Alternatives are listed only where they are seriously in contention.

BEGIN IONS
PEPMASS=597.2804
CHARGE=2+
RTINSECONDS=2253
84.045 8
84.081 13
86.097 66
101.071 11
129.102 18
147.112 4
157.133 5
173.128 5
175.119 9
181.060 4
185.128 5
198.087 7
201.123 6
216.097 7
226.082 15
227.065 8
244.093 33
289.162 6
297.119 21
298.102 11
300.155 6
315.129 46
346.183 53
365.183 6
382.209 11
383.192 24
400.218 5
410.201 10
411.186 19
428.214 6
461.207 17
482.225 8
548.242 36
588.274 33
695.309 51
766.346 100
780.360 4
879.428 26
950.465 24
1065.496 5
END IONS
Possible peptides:
1. QDAIAFSN[Deamidated]GNR [0.99]
Monoisotopic mass: 1192.5473 Da
Explained intensity: 86%
Bonds covered: 10 of 10
Neutral mass: 1192.546 Da
Order not fixed by the main ion series: none
Fragment annotation:
* 175.119 = y1
* 289.162 = y2
* 346.183 = y3
* 461.207 = y4
* 548.242 = y5
* 695.309 = y6
* 766.346 = y7
* 879.428 = y8
* 950.465 = y9
* 1065.496 = y10
* 244.093 = b2
* 315.129 = b3
* 428.214 = b4
* 226.082 = b2-H2O
* 227.065 = b2-NH3
* 297.119 = b3-H2O
* 298.102 = b3-NH3
* 410.201 = b4-H2O
* 411.186 = b4-NH3
* 482.225 = b5-NH3
* 101.071 = a1
* 216.097 = a2
* 400.218 = a4
* 588.274 = precursor-H2O 2+
* 157.133 = internal-AI-CO
* 185.128 = internal-AI
* 300.155 = internal-DAI
* 84.045 = Imm-Q-NH3
* 86.097 = Imm-L/I

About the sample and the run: Biological source: Maribacter sp. MAR_2009_72. Proteins were cut into peptides with trypsin. Instrument = Q Exactive HF; fragmentation = HCD.